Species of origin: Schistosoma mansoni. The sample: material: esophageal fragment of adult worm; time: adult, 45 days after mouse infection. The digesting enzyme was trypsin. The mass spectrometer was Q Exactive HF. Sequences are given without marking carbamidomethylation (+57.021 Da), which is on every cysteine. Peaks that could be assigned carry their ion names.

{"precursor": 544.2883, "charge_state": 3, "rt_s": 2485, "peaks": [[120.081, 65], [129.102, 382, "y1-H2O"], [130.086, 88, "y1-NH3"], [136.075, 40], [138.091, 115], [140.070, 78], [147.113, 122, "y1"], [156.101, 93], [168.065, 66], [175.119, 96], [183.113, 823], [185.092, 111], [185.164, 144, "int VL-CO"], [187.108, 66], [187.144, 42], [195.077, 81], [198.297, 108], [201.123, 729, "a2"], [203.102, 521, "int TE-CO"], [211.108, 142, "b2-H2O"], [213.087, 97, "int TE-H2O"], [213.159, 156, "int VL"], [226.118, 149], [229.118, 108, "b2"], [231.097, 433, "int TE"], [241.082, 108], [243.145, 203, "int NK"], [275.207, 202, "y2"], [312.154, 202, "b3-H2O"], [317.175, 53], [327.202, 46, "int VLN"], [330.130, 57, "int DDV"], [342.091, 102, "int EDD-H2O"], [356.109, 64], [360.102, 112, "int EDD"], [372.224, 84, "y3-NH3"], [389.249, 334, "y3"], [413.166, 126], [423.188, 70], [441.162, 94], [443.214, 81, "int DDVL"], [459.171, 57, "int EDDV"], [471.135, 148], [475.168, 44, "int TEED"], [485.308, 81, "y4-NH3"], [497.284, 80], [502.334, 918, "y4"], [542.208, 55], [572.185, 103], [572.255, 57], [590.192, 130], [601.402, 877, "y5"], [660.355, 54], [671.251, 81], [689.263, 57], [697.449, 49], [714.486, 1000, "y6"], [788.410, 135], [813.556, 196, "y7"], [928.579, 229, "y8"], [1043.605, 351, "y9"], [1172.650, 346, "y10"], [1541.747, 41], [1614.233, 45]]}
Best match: EVTEEDDVLVLNKK (99%)
Mods: none
Chemical formula: C70H119N17O27
Matched intensity: 71%
Backbone bonds with an ion: 11 of 13
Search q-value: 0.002
Observed mass: 1629.843 Da
Termini: one end was not made by the enzyme